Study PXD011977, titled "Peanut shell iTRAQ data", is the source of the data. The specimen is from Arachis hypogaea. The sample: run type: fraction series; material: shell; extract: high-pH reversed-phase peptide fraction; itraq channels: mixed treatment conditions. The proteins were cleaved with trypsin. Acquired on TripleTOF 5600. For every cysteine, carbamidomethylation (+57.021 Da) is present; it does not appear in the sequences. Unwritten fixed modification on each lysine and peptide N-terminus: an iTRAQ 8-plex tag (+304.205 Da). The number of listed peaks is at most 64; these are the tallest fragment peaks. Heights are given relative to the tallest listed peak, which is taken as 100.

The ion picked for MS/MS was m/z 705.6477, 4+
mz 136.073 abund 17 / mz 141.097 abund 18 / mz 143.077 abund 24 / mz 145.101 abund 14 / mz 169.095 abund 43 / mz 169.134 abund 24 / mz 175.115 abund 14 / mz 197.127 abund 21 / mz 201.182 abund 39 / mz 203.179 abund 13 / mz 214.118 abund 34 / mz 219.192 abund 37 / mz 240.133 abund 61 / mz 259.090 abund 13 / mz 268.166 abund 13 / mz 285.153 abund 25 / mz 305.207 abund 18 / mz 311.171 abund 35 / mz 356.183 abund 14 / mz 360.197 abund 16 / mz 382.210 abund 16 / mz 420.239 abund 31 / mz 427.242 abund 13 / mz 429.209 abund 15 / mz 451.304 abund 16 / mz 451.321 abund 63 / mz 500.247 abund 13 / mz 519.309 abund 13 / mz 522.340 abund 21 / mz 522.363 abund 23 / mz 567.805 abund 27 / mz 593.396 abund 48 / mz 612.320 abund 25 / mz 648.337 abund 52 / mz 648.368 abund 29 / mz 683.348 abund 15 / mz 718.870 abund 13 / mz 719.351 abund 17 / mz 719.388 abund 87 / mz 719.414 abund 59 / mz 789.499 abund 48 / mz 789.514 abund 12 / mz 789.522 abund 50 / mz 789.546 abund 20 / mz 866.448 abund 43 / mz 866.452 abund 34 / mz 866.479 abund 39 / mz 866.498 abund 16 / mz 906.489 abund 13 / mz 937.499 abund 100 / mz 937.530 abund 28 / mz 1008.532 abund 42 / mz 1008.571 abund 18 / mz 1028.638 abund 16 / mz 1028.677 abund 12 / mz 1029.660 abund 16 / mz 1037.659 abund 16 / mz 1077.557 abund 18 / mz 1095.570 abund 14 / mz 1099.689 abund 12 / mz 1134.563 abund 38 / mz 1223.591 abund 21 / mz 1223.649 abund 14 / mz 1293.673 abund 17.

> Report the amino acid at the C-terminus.
K (lysine).

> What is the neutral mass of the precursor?
With 1.00728 as the proton mass, (m/z − 1.00728) × 4 = 2818.562 Da.

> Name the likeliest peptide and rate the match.
DVEAFAASGAAAAAAAAAPAAPVAAK - almost certain, 99%

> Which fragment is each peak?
{"int(AAA)": 214.118, "int(AAP)": 240.133, "int(APV)": 268.166, "int(AAAP)": 311.171, "b1": 420.239, "y1": 451.321, "b2": 519.309, "y2": 522.363, "y3": 593.396, "b4": 719.388, "y14-NH3²⁺": 719.414, "y5": 789.514, "b5": 866.452, "b6": 937.499, "b7": 1008.532, "y8": 1028.638, "b8-H2O": 1077.557, "b8": 1095.570, "y9": 1099.689, "b9-H2O": 1134.563}

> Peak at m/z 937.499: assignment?
The ion b6 gives the peak at m/z 937.499; it corresponds to the first 6 residues (DVEAFA), charge 1+.